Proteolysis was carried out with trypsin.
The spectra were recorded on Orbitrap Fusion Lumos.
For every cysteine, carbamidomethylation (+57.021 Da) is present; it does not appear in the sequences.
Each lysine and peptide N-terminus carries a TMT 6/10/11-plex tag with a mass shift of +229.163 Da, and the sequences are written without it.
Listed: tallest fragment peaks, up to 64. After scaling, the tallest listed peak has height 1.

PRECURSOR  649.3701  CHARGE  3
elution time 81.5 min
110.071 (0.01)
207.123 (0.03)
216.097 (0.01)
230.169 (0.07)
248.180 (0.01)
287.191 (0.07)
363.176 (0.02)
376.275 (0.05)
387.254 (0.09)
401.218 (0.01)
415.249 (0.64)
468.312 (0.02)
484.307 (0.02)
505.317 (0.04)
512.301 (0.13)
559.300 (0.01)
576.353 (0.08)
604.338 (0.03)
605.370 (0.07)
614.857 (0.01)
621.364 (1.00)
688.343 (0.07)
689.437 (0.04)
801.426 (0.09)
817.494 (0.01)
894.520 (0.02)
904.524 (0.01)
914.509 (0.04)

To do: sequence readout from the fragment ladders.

The precursor at m/z 649.3701, charge 3+, has a neutral mass of 1945.088 Da.

y-ion ladder, read starting at the C-terminus, from H2O plus a proton (19.018):
y1 376.275: +357.257 = K(+229.16)
y2 505.317: +129.042 = E
y3 576.353: +71.036 = A
y4 689.437: +113.084 = L/I
y5 817.494: +128.057 = Q
y6 904.524: +87.030 = S
MH+ - last y ion: 1041.57 = a gap, not read here

For the b series, read from the N-terminus and start from a proton (1.007):
b? 559.300: +558.293 = a gap, not read here
b? 688.343: +129.043 = E
b? 801.426: +113.083 = L/I
b? 914.509: +113.083 = L/I

The complement of y 904.524 lies 128.07 from b 914.509: Q

That gives [558.293]ELLQSQLAEK; these steps do not settle the rest. Read L as L or I.

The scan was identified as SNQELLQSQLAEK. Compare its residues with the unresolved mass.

- [TMT6plex]-SNQ: calculated 558.296, observed 558.293
Peptide mass: 1945.089 Da (calculated).

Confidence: 99%
Assigned peaks: y9-NH3++ 621.364, b5 801.426, y3 576.353, intact tag 230.169, b4 688.343, y1 376.275, b6 914.509, y2 505.317, y4 689.437, y6 904.524, int. QS 216.097, b3 559.300, y5 817.494